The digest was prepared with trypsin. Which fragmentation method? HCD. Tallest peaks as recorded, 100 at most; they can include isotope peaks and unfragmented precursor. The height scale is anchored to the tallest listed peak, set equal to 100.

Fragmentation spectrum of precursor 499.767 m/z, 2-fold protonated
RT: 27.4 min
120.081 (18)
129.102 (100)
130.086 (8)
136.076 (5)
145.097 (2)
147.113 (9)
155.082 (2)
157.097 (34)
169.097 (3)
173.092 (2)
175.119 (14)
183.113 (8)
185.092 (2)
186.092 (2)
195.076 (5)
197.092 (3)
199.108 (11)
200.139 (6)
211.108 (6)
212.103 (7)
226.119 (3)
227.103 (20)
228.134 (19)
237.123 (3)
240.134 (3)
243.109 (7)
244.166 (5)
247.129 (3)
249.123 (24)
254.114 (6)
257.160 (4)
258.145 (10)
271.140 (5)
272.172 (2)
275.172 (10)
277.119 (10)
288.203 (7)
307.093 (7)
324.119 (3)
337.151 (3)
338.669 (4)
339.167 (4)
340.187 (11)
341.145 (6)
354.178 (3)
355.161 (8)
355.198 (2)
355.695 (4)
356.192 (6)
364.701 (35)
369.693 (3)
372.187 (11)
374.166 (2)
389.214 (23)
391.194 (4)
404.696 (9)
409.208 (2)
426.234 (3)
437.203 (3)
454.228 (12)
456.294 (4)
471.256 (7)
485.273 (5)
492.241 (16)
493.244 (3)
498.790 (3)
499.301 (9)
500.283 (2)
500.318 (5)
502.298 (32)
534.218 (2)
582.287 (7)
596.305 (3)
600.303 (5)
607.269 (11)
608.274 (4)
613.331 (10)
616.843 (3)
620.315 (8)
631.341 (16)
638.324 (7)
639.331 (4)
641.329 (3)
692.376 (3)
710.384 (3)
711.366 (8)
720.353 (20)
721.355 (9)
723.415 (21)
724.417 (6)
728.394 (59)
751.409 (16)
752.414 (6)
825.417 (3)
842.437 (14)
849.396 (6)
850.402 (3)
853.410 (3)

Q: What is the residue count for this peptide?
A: Number of residues: 8.

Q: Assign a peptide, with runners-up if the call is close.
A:
1. (carb)-INPELNQK - 99%

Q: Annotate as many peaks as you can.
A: a1 129.102; y6 728.394; y6²⁺ 364.701; b1 157.097; y4 502.298; y3 389.214; int PE 227.103; int LN 228.134; y5 631.341; y7 842.437; int NPEL 454.228; y3-NH3 372.187; int PE-CO 199.108; int PEL 340.187; y2 275.172; y5-H2O 613.331; y2-NH3 258.145; y1 147.113; y1-NH3 130.086; y6-NH3 711.366; int NP 212.103; int NQ 243.109; int PELNQ 582.287; int NPE 341.145; b2-NH3 254.114; int LN-CO 200.139; int LNQ 356.192; b2 271.140; y4-NH3 485.273; y2-H2O 257.160; y6-H2O²⁺ 355.695; y7-NH3 825.417; y6-H2O 710.384

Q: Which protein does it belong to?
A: Dual specificity mitogen-activated protein kinase kinase 6 (MAP2K6, P52564), residues 225 to 232 (shared; other genes: 1).

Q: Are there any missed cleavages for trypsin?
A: There are none.

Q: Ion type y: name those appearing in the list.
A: y1, y2, y3, y4, y5, y6 and y7.

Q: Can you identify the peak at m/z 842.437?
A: Ion y7 is the peak at m/z 842.437: the last 7 residues (NPELNQK), charge 1+.